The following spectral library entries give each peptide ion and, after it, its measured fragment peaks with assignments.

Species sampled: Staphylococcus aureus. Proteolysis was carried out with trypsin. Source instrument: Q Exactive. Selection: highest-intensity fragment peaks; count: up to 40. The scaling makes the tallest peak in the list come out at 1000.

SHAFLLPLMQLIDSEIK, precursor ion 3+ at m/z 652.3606
```
(122.081 : 138)
(147.112 : 63) (y1)
(150.771 : 61)
(156.167 : 62)
(192.125 : 69)
(224.861 : 82)
(229.290 : 65)
(240.728 : 68)
(260.196 : 159) (y2)
(261.355 : 64)
(296.135 : 133) (b3)
(314.100 : 82)
(332.911 : 84)
(345.690 : 86)
(355.068 : 120)
(443.203 : 177) (b4)
(452.583 : 83)
(464.260 : 109) (y8-18^2)
(476.270 : 149) (y4)
(556.286 : 369) (b5)
(591.296 : 266) (y5)
(669.370 : 1000) (b6)
(692.103 : 126)
(704.380 : 511) (y6)
(729.424 : 137)
(766.422 : 334) (b7)
(817.462 : 578) (y7)
(833.054 : 86)
(879.508 : 452) (b8)
(928.496 : 262) (y8-17)
(945.524 : 308) (y8)
(1010.542 : 152) (b9)
(1076.560 : 299) (y9)
(1138.587 : 154)
(1640.773 : 109)
(1745.191 : 102)
```
Confidence: very high, 99%

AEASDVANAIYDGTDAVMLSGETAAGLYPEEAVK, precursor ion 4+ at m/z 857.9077
```
(136.075 : 148) (immonium Y)
(201.086 : 112) (b2)
(227.102 : 79) (int. PE)
(274.103 : 81) (int. ASD)
(300.155 : 81) (int. EAV)
(356.144 : 107) (int. PEE)
(427.181 : 138) (int. PEEA)
(446.261 : 77) (y4)
(474.182 : 82) (b5)
(526.245 : 75) (int. PEEAV)
(552.192 : 117)
(555.240 : 114) (b6-18)
(573.248 : 168) (b6)
(623.228 : 80)
(644.288 : 140) (b7)
(672.354 : 1000) (y6)
(690.314 : 77)
(740.319 : 68) (b8-18)
(758.329 : 140) (b8)
(812.341 : 120) (b9-17)
(829.363 : 258) (b9)
(832.373 : 77)
(835.417 : 801) (y7)
(921.392 : 79)
(925.429 : 123) (b10-17)
(942.451 : 195) (b10)
(948.410 : 74)
(948.501 : 247) (y8)
(1005.523 : 861) (y9)
(1018.501 : 100)
(1076.558 : 454) (y10)
(1131.581 : 85)
(1147.595 : 136) (y11)
(1248.645 : 156) (y12)
(1434.706 : 83) (y14)
(1493.637 : 84) (b15)
(1521.735 : 80) (y15)
(1564.669 : 174) (b16)
(1663.746 : 78) (b17)
(2630.003 : 69)
```
Confidence: very high, 99%

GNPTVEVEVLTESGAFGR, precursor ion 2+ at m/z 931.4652
```
(171.113 : 112) (int. PT-28)
(172.071 : 86) (b2)
(181.097 : 180) (int. PT-18)
(199.107 : 122) (int. PT)
(232.140 : 81) (y2)
(280.165 : 212)
(335.135 : 154)
(352.161 : 459) (b4-18)
(370.172 : 127) (b4)
(379.209 : 120) (y3)
(399.224 : 81)
(427.218 : 347) (int. PTVE)
(434.202 : 177)
(451.229 : 320) (b5-18)
(469.240 : 104) (b5)
(507.266 : 191) (y5)
(526.286 : 210) (int. PTVEV)
(581.255 : 131) (b6-17)
(594.297 : 461) (y6)
(598.281 : 117) (b6)
(637.318 : 93)
(655.328 : 137) (int. PTVEVE)
(662.314 : 83)
(687.357 : 81)
(723.340 : 332) (y7)
(754.400 : 91)
(824.388 : 854) (y8)
(904.444 : 81)
(925.461 : 132) (b9)
(937.473 : 901) (y9)
(1036.542 : 599) (y10)
(1102.555 : 110)
(1165.585 : 934) (y11)
(1264.652 : 551) (y12)
(1274.721 : 115)
(1375.689 : 123) (y13-18)
(1393.693 : 1000) (y13)
(1492.763 : 246) (y14)
(1690.854 : 80) (y16)
(1691.860 : 195)
```
Confidence: very high, 99%

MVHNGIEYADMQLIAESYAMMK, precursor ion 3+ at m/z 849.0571
```
(409.193 : 74) (y3)
(480.230 : 173) (y4)
(522.220 : 80)
(551.253 : 52)
(625.329 : 49)
(643.292 : 121) (y5)
(652.320 : 173) (b6)
(695.297 : 157) (b12^2)
(699.472 : 52)
(729.832 : 46)
(730.327 : 308) (y6)
(742.681 : 50)
(743.830 : 51)
(751.840 : 58) (b13^2)
(763.341 : 65)
(766.344 : 60)
(781.362 : 277) (b7)
(841.357 : 55) (y7-18)
(859.364 : 344) (y7)
(896.524 : 75)
(900.382 : 70)
(922.498 : 58)
(930.403 : 1000) (y8)
(944.428 : 173) (b8)
(983.554 : 83)
(1015.461 : 198) (b9)
(1019.549 : 228)
(1025.474 : 79) (y9-18)
(1043.487 : 862) (y9)
(1130.491 : 740) (b10)
(1147.610 : 144)
(1156.575 : 248) (y10)
(1261.536 : 205) (b11)
(1267.605 : 80) (y11-17)
(1389.589 : 235) (b12)
(1402.358 : 58)
(1502.674 : 110) (b13)
(1674.884 : 69)
(1834.285 : 58)
(1845.060 : 59)
```
Confidence: very high, 99%